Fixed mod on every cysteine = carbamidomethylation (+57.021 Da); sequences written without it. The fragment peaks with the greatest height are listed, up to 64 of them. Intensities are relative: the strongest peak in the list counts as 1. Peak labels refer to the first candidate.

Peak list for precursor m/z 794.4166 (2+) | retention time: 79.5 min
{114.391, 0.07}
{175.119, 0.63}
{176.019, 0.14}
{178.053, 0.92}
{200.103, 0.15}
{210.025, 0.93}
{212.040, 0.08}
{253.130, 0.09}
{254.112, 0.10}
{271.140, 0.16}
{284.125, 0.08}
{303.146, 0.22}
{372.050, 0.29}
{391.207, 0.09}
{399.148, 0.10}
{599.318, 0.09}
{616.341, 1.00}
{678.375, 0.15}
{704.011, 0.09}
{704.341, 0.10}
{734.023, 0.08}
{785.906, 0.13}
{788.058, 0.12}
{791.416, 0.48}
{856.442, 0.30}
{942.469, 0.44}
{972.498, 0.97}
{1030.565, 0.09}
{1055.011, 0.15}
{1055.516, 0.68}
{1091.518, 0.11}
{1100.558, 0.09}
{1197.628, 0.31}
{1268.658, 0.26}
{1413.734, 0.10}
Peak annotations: y1 +R = 175.119 | y6 = 616.341 | y12 = 1197.628 | y12^2+ = 599.318 | y13 +A = 1268.658 | b3 +YRA = 391.207 | b9 = 972.498 | b11 +AG = 1100.558 | b14 +LAE = 1413.734 | b2-NH3 = 303.146 | parent-NH3^2+ = 785.906
Sequence: YRAPQGALDAGLAER
Estimated probability: 90%
Modified residues: none
Molecular formula: C68H110N22O22
Explained intensity: 40%
Bonds covered: 5 of 14
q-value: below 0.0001
Protein match: Pyochelin synthetase PchF (pchF, Q9HWG4)
Neutral mass: 1586.819 Da
Order taken from the database: Y1-R2, P4-D9, A10-G11, L12-E14

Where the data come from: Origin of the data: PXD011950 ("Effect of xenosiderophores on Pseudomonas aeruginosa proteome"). Sample: Pseudomonas aeruginosa PAO1. Sample conditions: strain: PAO1; material: cell lysate; medium: iron-starvation medium. The peptides result from digestion with trypsin. The measurements were made on Q Exactive.